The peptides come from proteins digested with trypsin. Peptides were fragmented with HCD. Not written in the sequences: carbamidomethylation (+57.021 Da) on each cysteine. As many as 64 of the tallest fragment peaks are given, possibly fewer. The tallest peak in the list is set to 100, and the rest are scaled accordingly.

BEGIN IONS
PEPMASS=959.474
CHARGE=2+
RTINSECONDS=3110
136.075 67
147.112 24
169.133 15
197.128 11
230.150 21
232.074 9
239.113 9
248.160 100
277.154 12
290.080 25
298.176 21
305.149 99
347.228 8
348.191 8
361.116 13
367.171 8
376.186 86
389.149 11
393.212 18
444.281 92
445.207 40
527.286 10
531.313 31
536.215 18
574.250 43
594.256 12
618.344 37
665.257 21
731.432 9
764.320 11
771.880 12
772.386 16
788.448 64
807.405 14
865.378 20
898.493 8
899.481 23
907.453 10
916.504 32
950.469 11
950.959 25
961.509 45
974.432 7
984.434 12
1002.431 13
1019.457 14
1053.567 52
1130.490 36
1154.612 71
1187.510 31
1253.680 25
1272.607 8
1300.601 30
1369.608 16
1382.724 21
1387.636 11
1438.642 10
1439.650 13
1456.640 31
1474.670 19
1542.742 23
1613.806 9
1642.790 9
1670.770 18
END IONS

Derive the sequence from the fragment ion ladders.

The precursor ion (m/z 959.474, charge 2+) has a neutral mass of 1916.933 Da.

y ladder, read from the C-terminal end, beginning with water plus a proton (19.018):
y1 147.112: +128.094 = K
y2 248.160: +101.048 = T
y3 347.228: +99.068 = V
y4 444.281: +97.053 = P
y5 531.313: +87.032 = S
y6 618.344: +87.031 = S
y7 731.432: +113.088 = L/I
y8 788.448: +57.016 = G
y9 916.504: +128.056 = Q
y10 1053.567: +137.063 = H
y11 1154.612: +101.045 = T
y12 1253.680: +99.068 = V
y13 1382.724: +129.044 = E
y14 1542.742: +160.018 = C(+57.02)
Step from the final y ion to the whole peptide (MH+): 375.20 = an unresolved gap

b-ion series, N-terminus onward, starting at 1.007 (a proton):
b? 305.149: +304.142 = an unresolved gap
b? 376.186: +71.037 = A
b? 536.215: +160.029 = C(+57.02)
b? 665.257: +129.042 = E
b? 764.320: +99.063 = V
b? 865.378: +101.058 = T
b? 1002.431: +137.053 = H
b? 1130.490: +128.059 = Q
b? 1187.510: +57.020 = G
b? 1300.601: +113.091 = L/I
b? 1387.636: +87.035 = S
b? 1474.670: +87.034 = S

Reading, N- to C-terminus: [gap 304.142]ACEVTHQGLSSPVTK (unresolved stretches are given as masses). L stands for leucine or isoleucine, which have the same mass.

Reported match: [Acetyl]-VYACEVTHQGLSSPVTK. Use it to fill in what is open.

304.142 Da is [Acetyl]-VY, whose residues add up to 304.142.
Whole peptide: calculated 1916.930 Da, measured 1916.933.

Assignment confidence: 0.99
Fragment assignments:
136.075 → Y immonium
147.112 → y1
169.133 → int. PV-CO
197.128 → int. PV
230.150 → y2-H2O
232.074 → int. AC
239.113 → int. TH
248.160 → y2
277.154 → a2
290.080 → int. CE
298.176 → int. PVT
305.149 → b2
347.228 → y3
348.191 → a3
361.116 → int. ACE
367.171 → int. THQ
376.186 → b3
389.149 → int. CEV
444.281 → y4
527.286 → y10++
531.313 → y5
536.215 → b4
594.256 → b10++
618.344 → y6
665.257 → b5
731.432 → y7
764.320 → b6
771.880 → y14++
772.386 → y14++ 13C
788.448 → y8
807.405 → y15++
865.378 → b7
898.493 → y9-H2O
899.481 → y9-NH3
916.504 → y9
950.469 → parent-H2O++
950.959 → parent-NH3++
974.432 → a8
1002.431 → b8
1053.567 → y10
1130.490 → b9
1154.612 → y11
1187.510 → b10
1253.680 → y12
1272.607 → a11
1300.601 → b11
1369.608 → b12-H2O
1382.724 → y13
1387.636 → b12
1456.640 → b13-H2O
1474.670 → b13
1542.742 → y14
1642.790 → a15
1670.770 → b15